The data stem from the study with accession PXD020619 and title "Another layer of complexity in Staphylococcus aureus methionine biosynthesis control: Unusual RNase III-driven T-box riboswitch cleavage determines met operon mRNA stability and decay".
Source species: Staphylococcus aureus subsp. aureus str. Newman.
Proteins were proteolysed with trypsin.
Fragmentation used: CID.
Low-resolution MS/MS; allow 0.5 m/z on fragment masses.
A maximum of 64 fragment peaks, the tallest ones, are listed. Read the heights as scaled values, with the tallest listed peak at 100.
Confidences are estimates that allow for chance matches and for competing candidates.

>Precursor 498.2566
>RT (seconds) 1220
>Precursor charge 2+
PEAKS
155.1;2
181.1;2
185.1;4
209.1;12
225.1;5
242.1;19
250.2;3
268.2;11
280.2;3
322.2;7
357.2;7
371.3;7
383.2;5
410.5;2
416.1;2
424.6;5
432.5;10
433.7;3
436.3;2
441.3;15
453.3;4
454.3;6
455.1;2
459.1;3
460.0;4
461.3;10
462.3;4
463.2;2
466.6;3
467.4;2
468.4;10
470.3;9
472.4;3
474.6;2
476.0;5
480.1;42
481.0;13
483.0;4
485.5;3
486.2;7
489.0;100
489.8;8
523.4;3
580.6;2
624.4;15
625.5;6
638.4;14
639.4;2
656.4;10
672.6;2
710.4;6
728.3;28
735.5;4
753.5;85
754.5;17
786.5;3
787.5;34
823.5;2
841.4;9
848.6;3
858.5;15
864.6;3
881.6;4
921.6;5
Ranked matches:
  HAMGTTEIK[Label:13C(6)15N(2)] (very high, 98%)
Molecular formula: C35[13C]6H70N10[15N]2O14S
Theoretical neutral mass: 994.4997 Da
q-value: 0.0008
Source protein: Siderophore compound ABC transporter binding protein (sirA, A0A0H3K629)
Residues: 42-50
Protein's organism: Staphylococcus aureus
Neutral mass: 994.499 Da
Order not shown by the fragments: G4-E7
Ion assignments:
| m/z | ion |
|---|---|
| 489.0 | p-H2O 2+ |
| 787.5 | y7 |
| 728.3 | b7 |
| 858.5 | y8 |
| 638.4 | y6-H2O |
| 209.1 | b2 |
| 268.2 | y2 |
| 656.4 | y6 |
| 841.4 | b8 |
| 322.2 | b3-H2O |
| 710.4 | b7-H2O |
| 181.1 | a2 |
| 155.1 | y1 |
| 823.5 | b8-H2O |